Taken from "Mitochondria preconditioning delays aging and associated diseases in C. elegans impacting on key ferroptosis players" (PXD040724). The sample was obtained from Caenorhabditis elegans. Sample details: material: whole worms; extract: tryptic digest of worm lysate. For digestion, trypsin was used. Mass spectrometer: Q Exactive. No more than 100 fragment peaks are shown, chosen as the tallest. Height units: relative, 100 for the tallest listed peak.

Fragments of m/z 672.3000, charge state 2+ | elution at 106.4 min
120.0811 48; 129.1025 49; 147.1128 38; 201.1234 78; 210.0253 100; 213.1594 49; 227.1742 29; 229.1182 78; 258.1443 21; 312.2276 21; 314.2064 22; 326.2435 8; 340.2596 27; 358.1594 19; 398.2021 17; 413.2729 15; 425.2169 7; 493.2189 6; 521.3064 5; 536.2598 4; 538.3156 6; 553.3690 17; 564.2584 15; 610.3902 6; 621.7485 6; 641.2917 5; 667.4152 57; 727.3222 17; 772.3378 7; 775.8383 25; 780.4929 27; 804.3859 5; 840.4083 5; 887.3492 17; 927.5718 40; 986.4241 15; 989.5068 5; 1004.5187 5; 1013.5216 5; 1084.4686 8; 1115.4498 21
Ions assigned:
y1 +K 147.11
y3 +FM 425.22
y5 +SE 641.29
y6 +M 772.34
y7 +D 887.35
y8 +V 986.42
y9 +E 1115.45
b2 +VE 229.12
b3 +E 358.16
y1-H2O 129.10
y4-H2O 536.26
a2 201.12
Imm-F 120.08
ID: VEEVDMSEFMK
Estimated probability: 0.99
Modified residues: none; Chemical formula: C57H90N12O21S2; Theoretical neutral mass: 1342.5785 Da; Intensity explained: 40%; Backbone bonds with an ion: 7 of 10; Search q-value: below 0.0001; Neutral mass: 1342.585 Da